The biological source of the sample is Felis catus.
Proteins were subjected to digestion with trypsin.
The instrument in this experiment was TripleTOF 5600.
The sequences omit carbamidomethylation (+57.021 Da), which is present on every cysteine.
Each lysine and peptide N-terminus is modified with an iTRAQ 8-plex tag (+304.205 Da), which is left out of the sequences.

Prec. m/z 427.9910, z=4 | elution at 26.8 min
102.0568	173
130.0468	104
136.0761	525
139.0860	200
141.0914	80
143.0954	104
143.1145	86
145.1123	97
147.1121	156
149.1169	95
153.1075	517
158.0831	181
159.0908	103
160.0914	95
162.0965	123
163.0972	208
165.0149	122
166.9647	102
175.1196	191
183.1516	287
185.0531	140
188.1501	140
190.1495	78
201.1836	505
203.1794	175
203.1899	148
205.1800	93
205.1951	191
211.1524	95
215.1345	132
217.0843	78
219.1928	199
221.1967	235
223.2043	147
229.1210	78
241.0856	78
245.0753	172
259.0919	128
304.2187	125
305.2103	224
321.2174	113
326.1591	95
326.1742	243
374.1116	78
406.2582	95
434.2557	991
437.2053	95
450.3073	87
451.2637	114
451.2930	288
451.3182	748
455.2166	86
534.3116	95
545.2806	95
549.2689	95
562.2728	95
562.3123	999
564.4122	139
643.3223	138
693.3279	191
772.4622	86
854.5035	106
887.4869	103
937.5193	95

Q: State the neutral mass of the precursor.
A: (m/z − 1.00728) × 4 = 1707.935 Da.

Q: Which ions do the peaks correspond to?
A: 451.3182 is y1 +K; 564.4122 is y2 +L; 937.5193 is y5 +DEE; 434.2557 is b1 +E; 562.3123 is b2 +Q; 772.4622 is b4 +PL; 887.4869 is b5 +D; 545.2806 is b2-NH3; 406.2582 is a1; 534.3116 is a2; 326.1742 is internal PLD; 455.2166 is internal PLDE; 102.0568 is E immonium

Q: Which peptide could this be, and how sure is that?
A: EQPLDEELK, 0.99

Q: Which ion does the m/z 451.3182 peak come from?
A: m/z 451.3182 is assigned as y1, that is, the last residue (K), charge 1+.

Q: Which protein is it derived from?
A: Sodium/potassium-transporting ATPase subunit alpha (ATP1A1, A0ABI8A2Q4), residues 557 to 565.